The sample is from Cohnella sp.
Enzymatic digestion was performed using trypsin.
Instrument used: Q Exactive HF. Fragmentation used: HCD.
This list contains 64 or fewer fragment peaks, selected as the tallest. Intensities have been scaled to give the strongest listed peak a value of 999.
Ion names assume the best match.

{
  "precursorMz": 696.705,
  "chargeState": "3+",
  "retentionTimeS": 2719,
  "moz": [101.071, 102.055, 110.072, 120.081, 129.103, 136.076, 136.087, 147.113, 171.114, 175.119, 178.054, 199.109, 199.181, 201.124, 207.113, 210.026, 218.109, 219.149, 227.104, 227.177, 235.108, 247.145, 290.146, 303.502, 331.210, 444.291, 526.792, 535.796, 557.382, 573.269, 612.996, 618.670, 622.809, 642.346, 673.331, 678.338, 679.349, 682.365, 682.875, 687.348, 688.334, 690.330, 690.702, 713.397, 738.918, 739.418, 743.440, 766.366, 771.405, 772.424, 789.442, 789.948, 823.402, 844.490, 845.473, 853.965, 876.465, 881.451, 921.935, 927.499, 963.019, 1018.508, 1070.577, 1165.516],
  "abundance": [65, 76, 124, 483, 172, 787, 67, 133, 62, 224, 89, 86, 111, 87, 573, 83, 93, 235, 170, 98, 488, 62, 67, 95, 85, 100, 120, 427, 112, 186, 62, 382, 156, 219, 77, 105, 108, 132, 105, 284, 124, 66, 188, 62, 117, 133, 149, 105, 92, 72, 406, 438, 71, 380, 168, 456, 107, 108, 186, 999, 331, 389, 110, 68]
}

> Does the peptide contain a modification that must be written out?
None.

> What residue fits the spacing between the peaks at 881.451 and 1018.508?
The residue mass of histidine (H) is 137.059, which matches the gap of 137.057.

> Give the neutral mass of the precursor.
By the relation M = (m/z − 1.00728) × 3, M is 2087.093 Da.

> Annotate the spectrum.
mz,ion
102.055,Imm-E
110.072,Imm-H
120.081,Imm-F
136.076,Imm-Y
175.119,y1
199.109,internal PE-CO
199.181,internal II-CO
207.113,a2
227.104,internal PE
227.177,internal II
235.108,b2
331.210,y3
444.291,y4
526.792,y10-H2O(2+)
535.796,y10(2+)
557.382,y5
618.670,y16(3+)
622.809,b10(2+)
642.346,y17(3+)
673.331,b11(2+)
690.702,precursor-H2O(3+)
738.918,y13(2+)
739.418,y13(2+) iso1
743.440,y7
766.366,b13(2+)
789.442,y14(2+)
789.948,y14(2+) iso1
844.490,y8
853.965,y15(2+)
881.451,b7
927.499,y16(2+)
963.019,y17(2+)
1018.508,b8
1070.577,y10

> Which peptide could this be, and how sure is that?
YAFETIRHPETGEIIVGR
ID confidence: high